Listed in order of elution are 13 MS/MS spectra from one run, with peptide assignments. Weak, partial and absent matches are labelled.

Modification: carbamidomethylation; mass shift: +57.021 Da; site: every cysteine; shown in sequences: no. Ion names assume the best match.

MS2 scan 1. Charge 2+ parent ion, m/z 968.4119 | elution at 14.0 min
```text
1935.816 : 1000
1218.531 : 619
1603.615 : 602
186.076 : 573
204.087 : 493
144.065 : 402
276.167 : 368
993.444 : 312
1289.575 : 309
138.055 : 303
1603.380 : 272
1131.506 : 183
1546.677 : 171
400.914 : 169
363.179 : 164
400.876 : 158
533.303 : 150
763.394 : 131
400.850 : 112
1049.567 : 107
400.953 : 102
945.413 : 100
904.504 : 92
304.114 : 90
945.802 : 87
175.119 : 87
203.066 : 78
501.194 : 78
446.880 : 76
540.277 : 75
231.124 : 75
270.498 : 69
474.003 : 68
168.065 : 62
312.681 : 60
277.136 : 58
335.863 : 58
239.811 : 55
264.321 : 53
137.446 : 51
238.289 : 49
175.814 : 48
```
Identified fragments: precursor (1935.816), y(2) (276.167), y(8) (993.444), y(4) (533.303), y(6) (763.394), b(3) (304.114), y(1) (175.119), b(2) (203.066), b(6)-H2O (501.194)
Best hit: SDTSGAEASHDDTEKETR
Match probability: 0.90
Monoisotopic mass: 1934.8090 Da
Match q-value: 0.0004

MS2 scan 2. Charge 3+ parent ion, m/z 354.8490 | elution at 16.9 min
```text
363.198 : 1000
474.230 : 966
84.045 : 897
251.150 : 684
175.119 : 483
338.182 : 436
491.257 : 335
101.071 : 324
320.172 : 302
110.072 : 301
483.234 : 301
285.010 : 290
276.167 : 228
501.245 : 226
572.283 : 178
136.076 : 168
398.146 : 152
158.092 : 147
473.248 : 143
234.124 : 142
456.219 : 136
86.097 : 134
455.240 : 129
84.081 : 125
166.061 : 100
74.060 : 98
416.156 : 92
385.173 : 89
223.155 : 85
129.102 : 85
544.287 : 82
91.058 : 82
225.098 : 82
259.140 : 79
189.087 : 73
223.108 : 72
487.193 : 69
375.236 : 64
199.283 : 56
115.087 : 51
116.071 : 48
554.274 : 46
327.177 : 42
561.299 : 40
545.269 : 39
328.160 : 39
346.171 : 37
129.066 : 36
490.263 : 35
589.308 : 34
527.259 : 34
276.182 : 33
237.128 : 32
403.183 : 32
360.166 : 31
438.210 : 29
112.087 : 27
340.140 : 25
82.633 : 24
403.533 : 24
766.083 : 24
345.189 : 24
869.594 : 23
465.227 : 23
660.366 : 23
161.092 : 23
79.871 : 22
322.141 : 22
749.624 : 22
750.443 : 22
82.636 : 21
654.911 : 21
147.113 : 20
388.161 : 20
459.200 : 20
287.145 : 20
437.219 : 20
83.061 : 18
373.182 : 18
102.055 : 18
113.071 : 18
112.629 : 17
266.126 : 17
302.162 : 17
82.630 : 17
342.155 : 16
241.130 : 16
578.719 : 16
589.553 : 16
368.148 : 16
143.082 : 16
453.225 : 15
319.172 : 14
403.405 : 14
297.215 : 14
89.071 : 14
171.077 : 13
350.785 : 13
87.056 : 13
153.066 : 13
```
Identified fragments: y(3) (363.198), y(4)-NH3 (474.230), imm Q-NH3 (84.045), b(2) (251.150), y(1) (175.119), b(3) (338.182), y(4) (491.257), imm Q (101.071), b(3)-H2O (320.172), imm H (110.072), b(4)-H2O (483.234), y(2) (276.167), b(4) (501.245), b(5) (572.283), imm Y (136.076), y(1)-NH3 (158.092), y(4)-H2O (473.248), imm L/I (86.097), imm T (74.060), a(2) (223.155), y(5)-H2O (544.287), internal-HS (225.098), y(2)-NH3 (259.140), internal-ST (189.087), b(5)-H2O (554.274), y(5)-NH3 (545.269), y(3)-NH3 (346.171), y(4)-H2O(2+) (237.128), imm R-NH3 (112.087), y(3)-H2O (345.189), internal-ST-CO (161.092), internal-SYA (322.141), internal-HSY (388.161), internal-HSYA (459.200), internal-ST-H2O (171.077)
Best hit: LHSYAQSTR
Match probability: 0.99
Monoisotopic mass: 1061.5254 Da
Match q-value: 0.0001

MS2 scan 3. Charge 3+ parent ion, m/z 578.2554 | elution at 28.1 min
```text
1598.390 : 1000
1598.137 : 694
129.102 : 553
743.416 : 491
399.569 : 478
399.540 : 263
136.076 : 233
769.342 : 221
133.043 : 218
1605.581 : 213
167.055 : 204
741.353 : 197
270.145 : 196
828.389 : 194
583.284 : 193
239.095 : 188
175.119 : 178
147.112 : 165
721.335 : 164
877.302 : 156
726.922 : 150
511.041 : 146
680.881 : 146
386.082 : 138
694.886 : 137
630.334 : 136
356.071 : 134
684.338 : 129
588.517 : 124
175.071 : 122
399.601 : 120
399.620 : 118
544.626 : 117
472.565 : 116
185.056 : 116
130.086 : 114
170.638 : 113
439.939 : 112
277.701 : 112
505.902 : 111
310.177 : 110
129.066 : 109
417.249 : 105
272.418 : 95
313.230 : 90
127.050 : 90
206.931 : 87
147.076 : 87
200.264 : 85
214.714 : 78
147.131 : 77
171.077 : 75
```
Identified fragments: imm C(cam) (133.043), y(7) (741.353), y(8) (828.389), y(5) (583.284), y(1) (175.119), y(6) (684.338), b(2) (175.071), a(2) (147.076)
Best hit: SSGQQICGSSGTSSSFR
Match probability: 0.90
Monoisotopic mass: 1731.7482 Da
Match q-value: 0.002

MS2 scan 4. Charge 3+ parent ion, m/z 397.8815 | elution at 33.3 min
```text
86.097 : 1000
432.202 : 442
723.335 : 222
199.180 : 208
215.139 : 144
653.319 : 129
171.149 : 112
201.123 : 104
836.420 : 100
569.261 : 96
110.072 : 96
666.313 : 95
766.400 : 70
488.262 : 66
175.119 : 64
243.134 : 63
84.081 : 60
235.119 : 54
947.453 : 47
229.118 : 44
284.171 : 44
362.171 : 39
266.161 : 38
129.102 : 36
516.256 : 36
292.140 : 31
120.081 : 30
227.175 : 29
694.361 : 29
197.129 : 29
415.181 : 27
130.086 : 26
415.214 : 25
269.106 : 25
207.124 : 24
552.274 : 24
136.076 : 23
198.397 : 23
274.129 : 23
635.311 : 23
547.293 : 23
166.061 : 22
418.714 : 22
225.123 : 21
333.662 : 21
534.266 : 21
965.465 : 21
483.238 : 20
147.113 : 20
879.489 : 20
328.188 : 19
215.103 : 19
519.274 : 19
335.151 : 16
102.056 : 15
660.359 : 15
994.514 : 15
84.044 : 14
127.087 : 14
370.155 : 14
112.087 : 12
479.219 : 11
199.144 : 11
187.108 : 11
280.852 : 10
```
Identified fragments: imm L/I (86.097), y(3) (432.202), y(6) (723.335), a(2) (199.180), internal-IE-CO (215.139), y(7) (836.420), y(4) (569.261), imm H (110.072), y(5) (666.313), y(1) (175.119), internal-IE (243.134), internal-PH (235.119), y(8)-H2O (947.453), y(6)(2+) (362.171), internal-GPH (292.140), b(2) (227.175), y(3)-NH3 (415.181), internal-PH-CO (207.124), y(7)(2+) (418.714), internal-IE-H2O (225.123), y(5)(2+) (333.662), y(8) (965.465), y(8)(2+) (483.238), y(2) (335.151), imm E (102.056), imm E-H2O (84.044), imm R-NH3 (112.087)
Best hit: IIELGPHPCR
Match probability: 0.99
Monoisotopic mass: 1190.6230 Da
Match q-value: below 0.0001

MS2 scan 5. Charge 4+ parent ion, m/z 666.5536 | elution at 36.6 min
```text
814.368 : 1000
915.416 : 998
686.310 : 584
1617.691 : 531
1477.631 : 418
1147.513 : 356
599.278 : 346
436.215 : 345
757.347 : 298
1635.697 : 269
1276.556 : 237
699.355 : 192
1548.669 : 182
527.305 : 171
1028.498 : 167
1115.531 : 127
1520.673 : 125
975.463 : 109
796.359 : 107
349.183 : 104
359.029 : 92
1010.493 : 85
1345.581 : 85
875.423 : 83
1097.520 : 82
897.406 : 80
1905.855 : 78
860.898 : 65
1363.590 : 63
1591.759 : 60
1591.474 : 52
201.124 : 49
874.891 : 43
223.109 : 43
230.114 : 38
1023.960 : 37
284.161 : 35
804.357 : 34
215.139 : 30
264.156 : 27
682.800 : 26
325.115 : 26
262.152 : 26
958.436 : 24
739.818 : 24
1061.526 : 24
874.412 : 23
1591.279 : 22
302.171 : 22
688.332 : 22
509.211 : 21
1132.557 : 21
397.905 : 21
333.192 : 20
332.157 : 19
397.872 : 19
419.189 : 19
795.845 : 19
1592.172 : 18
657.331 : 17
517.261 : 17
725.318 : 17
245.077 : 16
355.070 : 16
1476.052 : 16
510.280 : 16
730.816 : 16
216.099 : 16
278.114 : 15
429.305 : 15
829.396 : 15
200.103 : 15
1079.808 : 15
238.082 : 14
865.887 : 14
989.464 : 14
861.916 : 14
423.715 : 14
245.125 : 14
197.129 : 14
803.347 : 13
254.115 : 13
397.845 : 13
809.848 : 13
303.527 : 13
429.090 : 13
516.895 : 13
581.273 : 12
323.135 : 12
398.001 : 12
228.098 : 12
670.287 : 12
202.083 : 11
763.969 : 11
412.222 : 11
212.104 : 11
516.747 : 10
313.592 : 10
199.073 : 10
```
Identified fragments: y(8) (814.368), y(9) (915.416), y(6) (686.310), b(15)-H2O (1617.691), b(13) (1477.631), b(10) (1147.513), y(5) (599.278), y(4) (436.215), y(7) (757.347), b(15) (1635.697), b(11) (1276.556), b(6) (699.355), b(14) (1548.669), b(4) (527.305), y(10) (1028.498), y(11) (1115.531), a(14) (1520.673), b(8) (975.463), y(8)-H2O (796.359), y(3) (349.183), y(10)-H2O (1010.493), b(12)-H2O (1345.581), y(11)-H2O (1097.520), y(9)-H2O (897.406), b(12) (1363.590), internal-SL (201.124), b(16)(2+) (874.891), internal-TGA (230.114), b(20)-H2O(2+) (1023.960), internal-SLT-H2O (284.161), internal-LT (215.139), b(4)(2+) (264.156), y(2) (262.152), b(8)-NH3 (958.436), internal-SLT (302.171), y(3)-NH3 (332.157), y(4)-NH3 (419.189), internal-DE (245.077), b(4)-NH3 (510.280), internal-GAS (216.099), b(7)-NH3 (829.396), b(16)-H2O(2+) (865.887), b(7)(2+) (423.715), y(2)-NH3 (245.125), internal-LT-H2O (197.129), b(14)(3+) (516.895), y(5)-H2O (581.273), internal-SN (202.083), internal-TGA-H2O (212.104), b(9)(2+) (516.747)
Best hit: RRVDGDFEGDESNASLTGASYSSSR
Match probability: 0.99
Monoisotopic mass: 2662.1855 Da
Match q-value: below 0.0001

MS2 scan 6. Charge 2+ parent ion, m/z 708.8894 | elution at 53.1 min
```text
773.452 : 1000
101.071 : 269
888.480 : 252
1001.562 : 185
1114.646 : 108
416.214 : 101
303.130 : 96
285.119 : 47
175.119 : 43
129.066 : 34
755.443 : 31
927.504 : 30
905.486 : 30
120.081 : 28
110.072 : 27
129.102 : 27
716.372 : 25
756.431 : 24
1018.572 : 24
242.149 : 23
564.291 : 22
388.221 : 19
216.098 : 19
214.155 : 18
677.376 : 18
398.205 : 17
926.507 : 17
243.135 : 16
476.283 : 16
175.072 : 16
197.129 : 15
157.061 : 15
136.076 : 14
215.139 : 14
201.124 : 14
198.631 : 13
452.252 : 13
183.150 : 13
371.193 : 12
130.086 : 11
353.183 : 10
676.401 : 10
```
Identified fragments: y(7) (773.452), imm Q (101.071), y(8) (888.480), y(9) (1001.562), y(10) (1114.646), b(4) (416.214), b(3) (303.130), b(3)-H2O (285.119), y(1) (175.119), y(7)-H2O (755.443), y(7)-NH3 (756.431), internal-QL (242.149), a(4) (388.221), internal-SQ (216.098), internal-QL-CO (214.155), b(4)-H2O (398.205), y(4) (476.283), b(2) (175.072), internal-LT-H2O (197.129), b(2)-H2O (157.061), internal-LT (215.139), internal-SL (201.124), y(6) (676.401)
Best hit: SSQLIDPSLSLTR
Match probability: 0.99
Monoisotopic mass: 1415.7620 Da
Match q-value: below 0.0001

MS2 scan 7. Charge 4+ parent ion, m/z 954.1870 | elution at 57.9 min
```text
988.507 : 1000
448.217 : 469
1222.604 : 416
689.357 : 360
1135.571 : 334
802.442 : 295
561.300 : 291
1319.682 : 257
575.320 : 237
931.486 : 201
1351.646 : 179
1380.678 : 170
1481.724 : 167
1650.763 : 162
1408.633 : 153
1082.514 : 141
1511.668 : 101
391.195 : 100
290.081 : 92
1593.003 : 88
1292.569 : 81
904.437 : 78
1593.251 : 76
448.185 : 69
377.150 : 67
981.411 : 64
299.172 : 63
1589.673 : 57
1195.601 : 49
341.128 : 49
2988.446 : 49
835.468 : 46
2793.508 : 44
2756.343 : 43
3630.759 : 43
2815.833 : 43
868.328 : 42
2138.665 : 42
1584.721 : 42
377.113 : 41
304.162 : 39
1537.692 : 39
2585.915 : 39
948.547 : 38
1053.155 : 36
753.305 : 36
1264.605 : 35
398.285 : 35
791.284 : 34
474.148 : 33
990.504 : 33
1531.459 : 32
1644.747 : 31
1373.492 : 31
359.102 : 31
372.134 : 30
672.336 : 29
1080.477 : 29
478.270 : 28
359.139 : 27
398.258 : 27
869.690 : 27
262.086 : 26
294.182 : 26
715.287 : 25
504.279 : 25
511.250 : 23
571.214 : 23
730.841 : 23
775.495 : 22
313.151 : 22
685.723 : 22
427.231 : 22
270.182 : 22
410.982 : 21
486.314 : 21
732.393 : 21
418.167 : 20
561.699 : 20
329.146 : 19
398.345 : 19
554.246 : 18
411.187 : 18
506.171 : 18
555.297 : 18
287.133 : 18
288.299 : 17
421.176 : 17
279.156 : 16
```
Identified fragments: y(9) (988.507), y(4) (448.217), y(11) (1222.604), y(6) (689.357), y(10) (1135.571), y(7) (802.442), y(5) (561.300), y(8) (931.486), y(12) (1351.646), y(13) (1511.668), y(3) (391.195), internal-CE (290.081), b(4) (448.185), b(3) (377.150), internal-NAL (299.172), internal-CES (377.113), y(2) (304.162), b(8)-H2O (791.284), b(16) (1644.747), internal-CES-H2O (359.102), y(6)-NH3 (672.336), b(3)-H2O (359.139), internal-TC (262.086), b(3)-CH4SO (313.151), y(2)-NH3 (287.133)
Best hit: TQM[Oxidation]ACGGSVQTTVHGLSDNALGTCESFGEIQIGSER
Match probability: 0.90
Monoisotopic mass: 3812.7040 Da
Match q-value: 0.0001

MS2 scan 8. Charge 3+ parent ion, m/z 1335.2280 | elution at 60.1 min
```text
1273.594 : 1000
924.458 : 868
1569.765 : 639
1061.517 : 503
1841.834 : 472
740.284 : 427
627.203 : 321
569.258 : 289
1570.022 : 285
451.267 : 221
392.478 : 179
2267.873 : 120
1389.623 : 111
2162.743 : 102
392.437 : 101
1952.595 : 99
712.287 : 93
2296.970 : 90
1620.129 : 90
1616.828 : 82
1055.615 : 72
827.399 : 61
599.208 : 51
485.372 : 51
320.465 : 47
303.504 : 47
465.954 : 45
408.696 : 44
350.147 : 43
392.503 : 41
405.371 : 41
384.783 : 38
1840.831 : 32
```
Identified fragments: y(10) (1273.594), y(7) (924.458), y(8) (1061.517), y(15) (1841.834), b(7) (740.284), b(6) (627.203), internal-PDLQD (569.258), y(3) (451.267), a(7) (712.287), y(6) (827.399), a(6) (599.208), internal-PDH (350.147)
Best hit: DSDGDHIPDHIDTDDDNDGIPDLQDPDHPNFDYLR
Match probability: 0.60

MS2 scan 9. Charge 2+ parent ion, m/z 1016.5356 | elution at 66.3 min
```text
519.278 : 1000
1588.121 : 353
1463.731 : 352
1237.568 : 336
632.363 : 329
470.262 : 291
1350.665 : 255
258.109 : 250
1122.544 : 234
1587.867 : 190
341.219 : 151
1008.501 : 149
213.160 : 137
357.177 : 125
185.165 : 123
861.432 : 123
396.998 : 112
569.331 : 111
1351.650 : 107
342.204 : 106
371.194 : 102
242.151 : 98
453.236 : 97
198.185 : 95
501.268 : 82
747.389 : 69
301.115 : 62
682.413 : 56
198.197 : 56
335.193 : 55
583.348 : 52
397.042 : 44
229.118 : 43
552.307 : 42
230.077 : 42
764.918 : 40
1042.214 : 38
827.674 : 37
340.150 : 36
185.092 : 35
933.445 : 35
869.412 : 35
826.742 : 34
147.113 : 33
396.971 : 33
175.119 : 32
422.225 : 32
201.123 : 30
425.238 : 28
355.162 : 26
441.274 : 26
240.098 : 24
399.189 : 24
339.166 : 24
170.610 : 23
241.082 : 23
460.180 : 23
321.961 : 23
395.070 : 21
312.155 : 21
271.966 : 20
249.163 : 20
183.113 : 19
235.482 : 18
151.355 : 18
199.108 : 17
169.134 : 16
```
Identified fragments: y(5) (519.278), y(13) (1463.731), y(11) (1237.568), y(6) (632.363), b(4) (470.262), y(12) (1350.665), internal-QE (258.109), y(10) (1122.544), b(3) (341.219), y(9) (1008.501), b(2) (213.160), internal-QEV (357.177), a(2) (185.165), y(8) (861.432), b(5) (569.331), internal-EVL (342.204), internal-LQE (371.194), internal-LQ (242.151), b(4)-NH3 (453.236), y(5)-H2O (501.268), y(7) (747.389), b(6) (682.413), y(3) (335.193), internal-EV (229.118), b(5)-NH3 (552.307), internal-DN (230.077), internal-PS (185.092), y(1) (147.113), y(4) (422.225), internal-EV-CO (201.123), internal-VLLD (441.274), internal-QE-H2O (240.098), internal-QEV-H2O (339.166)
Best hit: VLQEVLLDNFNDLPSSTK
Match probability: 0.99
Monoisotopic mass: 2031.0524 Da
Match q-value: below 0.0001

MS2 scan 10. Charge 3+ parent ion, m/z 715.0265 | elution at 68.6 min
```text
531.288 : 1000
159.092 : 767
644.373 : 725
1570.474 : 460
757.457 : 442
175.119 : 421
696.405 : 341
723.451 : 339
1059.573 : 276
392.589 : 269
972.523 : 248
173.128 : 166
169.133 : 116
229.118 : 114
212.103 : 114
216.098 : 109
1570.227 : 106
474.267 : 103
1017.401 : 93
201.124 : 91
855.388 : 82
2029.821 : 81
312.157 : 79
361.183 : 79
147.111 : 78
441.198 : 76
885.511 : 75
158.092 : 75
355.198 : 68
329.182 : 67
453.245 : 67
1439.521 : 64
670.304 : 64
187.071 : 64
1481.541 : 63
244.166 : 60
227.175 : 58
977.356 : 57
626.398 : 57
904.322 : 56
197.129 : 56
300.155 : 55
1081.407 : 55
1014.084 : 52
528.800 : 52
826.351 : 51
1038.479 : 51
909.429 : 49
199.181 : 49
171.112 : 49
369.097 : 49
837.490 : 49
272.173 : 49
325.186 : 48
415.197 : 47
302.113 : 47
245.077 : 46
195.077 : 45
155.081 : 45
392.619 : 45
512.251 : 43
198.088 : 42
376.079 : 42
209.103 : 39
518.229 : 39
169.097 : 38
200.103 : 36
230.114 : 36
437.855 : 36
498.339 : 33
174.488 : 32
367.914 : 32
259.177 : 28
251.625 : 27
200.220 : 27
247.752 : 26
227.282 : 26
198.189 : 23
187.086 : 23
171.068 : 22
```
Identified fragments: y(5) (531.288), imm W (159.092), y(6) (644.373), y(7) (757.457), y(1) (175.119), y(10) (1059.573), internal-PV-CO (169.133), b(2) (229.118), internal-TQ-H2O (212.103), internal-QS (216.098), y(4) (474.267), a(2) (201.124), b(7) (855.388), internal-PVD (312.157), y(3) (361.183), internal-PVDE (441.198), y(8) (885.511), y(1)-NH3 (158.092), internal-SQL (329.182), internal-PVDETQ (670.304), internal-AD (187.071), internal-LI (227.175), internal-PV (197.129), internal-LAD (300.155), internal-LI-CO (199.181), internal-IG (171.112), b(3) (415.197), internal-DW (302.113), internal-DE (245.077), b(4) (512.251), internal-QS-H2O (198.088), internal-TQ (230.114)
Best hit: IDWPVDETQSSQLIGLADR
Match probability: 0.99
Monoisotopic mass: 2142.0593 Da
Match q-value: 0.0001

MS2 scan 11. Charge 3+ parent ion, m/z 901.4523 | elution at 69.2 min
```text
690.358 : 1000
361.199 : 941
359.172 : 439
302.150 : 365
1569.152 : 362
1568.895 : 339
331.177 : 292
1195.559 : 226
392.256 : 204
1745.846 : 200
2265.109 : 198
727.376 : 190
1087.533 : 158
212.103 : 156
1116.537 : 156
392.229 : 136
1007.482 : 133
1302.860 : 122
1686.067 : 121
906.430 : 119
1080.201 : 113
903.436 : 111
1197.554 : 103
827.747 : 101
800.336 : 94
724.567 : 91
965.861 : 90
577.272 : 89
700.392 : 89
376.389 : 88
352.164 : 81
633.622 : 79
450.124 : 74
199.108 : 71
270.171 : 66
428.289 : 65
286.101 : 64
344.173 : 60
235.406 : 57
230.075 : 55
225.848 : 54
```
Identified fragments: y(5) (690.358), y(2) (361.199), internal-PGFG (359.172), internal-PGF (302.150), y(10) (1195.559), b(8) (727.376), y(19)(2+) (1087.533), y(8) (1007.482), y(7) (906.430), y(15)(2+) (903.436), y(4) (577.272), internal-PT (199.108), y(2)-NH3 (344.173)
Best hit: GIPGFGPTGLPDRIESTTTDLSEWR
Match probability: 0.90
Monoisotopic mass: 2701.3348 Da
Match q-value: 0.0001

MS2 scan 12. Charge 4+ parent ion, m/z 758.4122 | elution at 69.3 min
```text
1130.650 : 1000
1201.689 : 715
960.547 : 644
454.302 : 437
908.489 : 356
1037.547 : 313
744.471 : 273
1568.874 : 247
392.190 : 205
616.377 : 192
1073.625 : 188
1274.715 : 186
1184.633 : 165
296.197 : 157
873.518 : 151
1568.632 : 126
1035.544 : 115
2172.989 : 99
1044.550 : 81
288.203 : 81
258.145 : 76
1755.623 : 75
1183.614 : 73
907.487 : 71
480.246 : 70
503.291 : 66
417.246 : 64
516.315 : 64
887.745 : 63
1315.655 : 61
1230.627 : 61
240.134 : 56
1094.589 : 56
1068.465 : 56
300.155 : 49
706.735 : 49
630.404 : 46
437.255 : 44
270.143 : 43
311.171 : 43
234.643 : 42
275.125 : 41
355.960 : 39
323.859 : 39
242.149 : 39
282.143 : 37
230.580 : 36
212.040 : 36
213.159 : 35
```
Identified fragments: y(10) (1130.650), y(11) (1201.689), y(8) (960.547), y(6) (744.471), y(5) (616.377), y(9) (1073.625), b(3)-H2O (296.197), y(7) (873.518), y(2) (288.203), internal-EK (258.145), y(4) (503.291), internal-EK-H2O (240.134), internal-LDA (300.155), y(7)(2+) (437.255), internal-LAG (242.149)
Best hit: LSLSNVDGPYRLDAQSLAGLSEKLNTLR
Match probability: 0.90
Monoisotopic mass: 3029.6146 Da
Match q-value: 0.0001
Probably mixed in: EAMFQDYLVELR, 2+, precursor 757.37. Ions: y(3) (417.246), y(4) (516.315), y(7) (907.487), y(8) (1035.544)

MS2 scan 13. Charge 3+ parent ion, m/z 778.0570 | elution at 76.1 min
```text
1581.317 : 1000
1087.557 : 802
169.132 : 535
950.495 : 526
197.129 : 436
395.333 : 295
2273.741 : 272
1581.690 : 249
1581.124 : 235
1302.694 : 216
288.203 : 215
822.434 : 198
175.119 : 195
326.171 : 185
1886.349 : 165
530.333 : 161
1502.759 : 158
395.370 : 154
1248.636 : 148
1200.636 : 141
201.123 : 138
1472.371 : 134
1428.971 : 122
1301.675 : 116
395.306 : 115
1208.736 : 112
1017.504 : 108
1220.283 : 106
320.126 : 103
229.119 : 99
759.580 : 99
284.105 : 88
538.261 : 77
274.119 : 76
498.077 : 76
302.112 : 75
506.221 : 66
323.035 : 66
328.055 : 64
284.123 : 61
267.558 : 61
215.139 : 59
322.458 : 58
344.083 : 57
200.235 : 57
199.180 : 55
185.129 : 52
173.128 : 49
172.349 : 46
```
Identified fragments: y(8) (1087.557), y(7) (950.495), y(2) (288.203), y(6) (822.434), y(1) (175.119), internal-PVE (326.171), y(4) (530.333), y(9) (1200.636), y(10) (1301.675), b(3) (320.126), b(3)-H2O (302.112)
Best hit: DGFPVESVEATLHQYELEIR
Match probability: 0.90
Monoisotopic mass: 2331.1383 Da
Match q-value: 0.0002

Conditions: The biological source of the sample is Schistosoma mansoni. The sample: material: esophageal fragment; time: adult, 45 days after mouse infection. Digestion was done with trypsin.